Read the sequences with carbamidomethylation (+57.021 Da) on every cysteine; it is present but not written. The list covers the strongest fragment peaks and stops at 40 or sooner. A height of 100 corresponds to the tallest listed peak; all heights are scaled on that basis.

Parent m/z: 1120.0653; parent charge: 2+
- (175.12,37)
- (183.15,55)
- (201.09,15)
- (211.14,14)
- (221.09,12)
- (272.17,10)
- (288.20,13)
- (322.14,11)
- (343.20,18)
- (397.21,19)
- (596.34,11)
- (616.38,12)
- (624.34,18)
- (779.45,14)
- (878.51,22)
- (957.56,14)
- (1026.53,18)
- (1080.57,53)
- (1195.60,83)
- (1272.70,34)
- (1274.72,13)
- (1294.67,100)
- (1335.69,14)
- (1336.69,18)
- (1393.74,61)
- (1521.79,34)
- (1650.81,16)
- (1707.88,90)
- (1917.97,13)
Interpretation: GYTPIGEQVVDSDVYSQLLR
Assignment confidence: near certain, 99%
Also possible: none close
Modifications: none
Chemical formula: C99H155N25O34
Share of listed intensity explained: 82%
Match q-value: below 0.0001
Neutral mass: 2238.116 Da
Order not shown by the fragments: G1-Y2, P4-I5, S12-D13, S16-L18
Ions assigned: 1294.67: y11, 1707.88: y15, 1195.60: y10, 1393.74: y12, 183.15: int PI-CO, 1080.57: y9, 175.12: y1, 1521.79: y13, 878.51: y7, 397.21: int PIGE, 624.34: int PIGEQV, 1026.53: b10-H2O, 1650.81: y14, 779.45: y6, 211.14: int PI, 1917.97: y17, 288.20: y2, 221.09: b2, 616.38: y5, 322.14: b3

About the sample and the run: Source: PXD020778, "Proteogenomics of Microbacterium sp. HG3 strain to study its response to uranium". The biological material was derived from Microbacterium sp. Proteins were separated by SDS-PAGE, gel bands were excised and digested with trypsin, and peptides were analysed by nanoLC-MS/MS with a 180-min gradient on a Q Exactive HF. Conditions of this sample: strain: HG3. Protease used: trypsin. The spectra were recorded on Q Exactive HF.